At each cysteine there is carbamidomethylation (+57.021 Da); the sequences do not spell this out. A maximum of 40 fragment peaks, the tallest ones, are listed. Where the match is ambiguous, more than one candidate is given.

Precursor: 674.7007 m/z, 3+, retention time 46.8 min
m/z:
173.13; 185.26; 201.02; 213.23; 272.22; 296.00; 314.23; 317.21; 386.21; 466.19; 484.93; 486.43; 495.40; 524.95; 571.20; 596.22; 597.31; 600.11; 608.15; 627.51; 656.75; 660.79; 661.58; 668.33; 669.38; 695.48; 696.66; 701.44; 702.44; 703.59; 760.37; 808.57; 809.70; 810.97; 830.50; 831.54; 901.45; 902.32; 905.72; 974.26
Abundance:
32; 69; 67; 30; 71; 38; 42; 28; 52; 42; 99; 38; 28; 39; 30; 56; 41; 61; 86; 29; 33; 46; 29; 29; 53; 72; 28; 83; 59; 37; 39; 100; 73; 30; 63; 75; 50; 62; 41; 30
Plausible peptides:
* LVTKGPVLPSEAETDVNPR (confidence 99%)
PTMs: none; Molecular formula: C88H148N24O30; Theoretical neutral mass: 2021.0793 Da; Precursor mass error: +0.5 ppm; Backbone bonds with an ion: 9 of 18; Source protein: Ribosomal RNA small subunit methyltransferase H (rsmH, A9VW37); Species: Methylorubrum extorquens; Precursor neutral mass: 2021.080 Da; Order not fixed by the main ion series: L1-V2, K4-V7, P9-E11, T14-V16, P18-R19
Assigned peaks: 185.26 = a2, 213.23 = b2, 272.22 = y2, 314.23 = b3, 386.21 = y3, 608.15 = y11 2+, 695.48 = b7, 696.66 = b7 13C, 701.44 = y6, 808.57 = b8, 830.50 = y7, 901.45 = y8, 905.72 = y17 2+

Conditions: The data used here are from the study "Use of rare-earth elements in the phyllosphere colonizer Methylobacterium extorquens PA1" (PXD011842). organism=Methylorubrum extorquens PA1. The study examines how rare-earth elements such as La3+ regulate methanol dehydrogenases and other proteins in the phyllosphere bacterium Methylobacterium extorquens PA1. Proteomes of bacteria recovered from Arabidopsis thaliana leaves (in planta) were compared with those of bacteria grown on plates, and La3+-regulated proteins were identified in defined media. Recorded for this sample: strain: PA1; material: bacterial cells; setting: in planta (Arabidopsis thaliana phyllosphere). The protease used was trypsin. Instrument = Orbitrap Fusion; fragmentation = HCD. Expect fragment mass errors of up to 0.5 m/z.